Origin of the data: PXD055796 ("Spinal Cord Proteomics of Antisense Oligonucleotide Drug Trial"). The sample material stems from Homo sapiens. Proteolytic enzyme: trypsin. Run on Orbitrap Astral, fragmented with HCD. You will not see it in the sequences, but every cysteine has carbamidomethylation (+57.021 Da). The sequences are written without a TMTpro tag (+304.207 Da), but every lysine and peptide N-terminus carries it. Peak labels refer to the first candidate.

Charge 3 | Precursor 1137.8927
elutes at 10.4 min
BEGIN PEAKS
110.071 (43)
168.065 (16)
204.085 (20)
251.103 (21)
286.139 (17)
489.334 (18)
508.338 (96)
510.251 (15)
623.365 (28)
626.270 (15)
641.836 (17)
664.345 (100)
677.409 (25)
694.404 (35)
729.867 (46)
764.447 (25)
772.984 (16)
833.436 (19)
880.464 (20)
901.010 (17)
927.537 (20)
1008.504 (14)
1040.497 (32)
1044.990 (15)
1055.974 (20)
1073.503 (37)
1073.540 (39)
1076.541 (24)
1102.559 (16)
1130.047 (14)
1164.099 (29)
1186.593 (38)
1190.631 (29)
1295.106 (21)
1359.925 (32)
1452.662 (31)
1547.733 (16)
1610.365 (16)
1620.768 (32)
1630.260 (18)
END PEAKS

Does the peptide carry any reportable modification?
The answer is yes: deamidation on N25.

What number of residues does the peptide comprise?
A total of 27 residues.

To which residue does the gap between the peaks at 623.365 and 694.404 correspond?
A residue mass of 71.037, that of alanine (A), matches the observed gap of 71.039.

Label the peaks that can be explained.
508.34 → y(2) +GK
623.37 → y(3) +N[Deamidated]
694.40 → y(4) +A
880.46 → y(6) +GE
1040.50 → y(7) +C
489.33 → b(2) +LA
1190.63 → b(9)
664.35 → b(10)(2+) +H
729.87 → b(11)(2+) +M
1044.99 → b(17)(2+)
1073.50 → b(18)(2+) +G
1130.05 → b(19)(2+) +L
1186.59 → b(20)(2+) +L
1295.11 → b(22)(2+) +CG
1452.66 → b(25)(2+) +EAN[Deamidated]
286.14 → int LDG
110.07 → immonium H

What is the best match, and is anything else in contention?
LAAETSQGQHMGTDELDGLLCGEAN[Deamidated]GK, probability 99%

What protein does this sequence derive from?
Catenin delta-2 (CTNND2, Q9UQB3), residues 775 to 801.

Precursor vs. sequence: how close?
Against the calculated m/z of 1137.8933, the error is -0.5 ppm.

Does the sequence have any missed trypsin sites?
Zero missed sites.

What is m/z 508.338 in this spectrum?
The peak at m/z 508.338 is assigned to y(2), which represents the last 2 residues (GK), charge 1+.